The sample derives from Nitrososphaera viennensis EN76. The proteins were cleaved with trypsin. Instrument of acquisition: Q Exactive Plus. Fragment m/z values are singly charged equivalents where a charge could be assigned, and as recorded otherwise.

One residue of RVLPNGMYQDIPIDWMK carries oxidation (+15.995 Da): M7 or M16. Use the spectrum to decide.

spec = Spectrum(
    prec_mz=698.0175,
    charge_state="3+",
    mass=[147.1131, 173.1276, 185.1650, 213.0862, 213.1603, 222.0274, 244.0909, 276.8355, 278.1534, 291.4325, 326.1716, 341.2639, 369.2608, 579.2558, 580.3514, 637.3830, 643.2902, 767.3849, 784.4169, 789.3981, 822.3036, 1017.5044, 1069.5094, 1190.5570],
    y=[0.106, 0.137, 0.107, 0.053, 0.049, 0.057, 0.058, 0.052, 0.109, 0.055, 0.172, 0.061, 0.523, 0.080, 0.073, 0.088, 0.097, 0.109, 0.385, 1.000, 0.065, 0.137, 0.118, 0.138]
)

Site: M7. Peptide: RVLPNGM(+15.99)YQDIPIDWMK. Agreement with b7 at 784.4169, y6 at 789.3981 and b10 at 1190.5570 is found for M7 but not for M16.

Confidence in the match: 0.99
Peak labels:
- 147.1131: y1 +K
- 278.1534: y2 +M
- 579.2558: y4 +DW
- 789.3981: y6 +PI
- 1017.5044: y8 +DI
- 369.2608: b3 +RVL
- 580.3514: b5 +PN
- 637.3830: b6 +G
- 784.4169: b7 +M(+15.99)
- 1190.5570: b10 +YQD
- 767.3849: b7-NH3
- 341.2639: a3
- 185.1650: internal VL-CO
- 213.1603: internal VL
- 244.0909: internal QD
- 326.1716: internal DIP
- 643.2902: internal PIDWM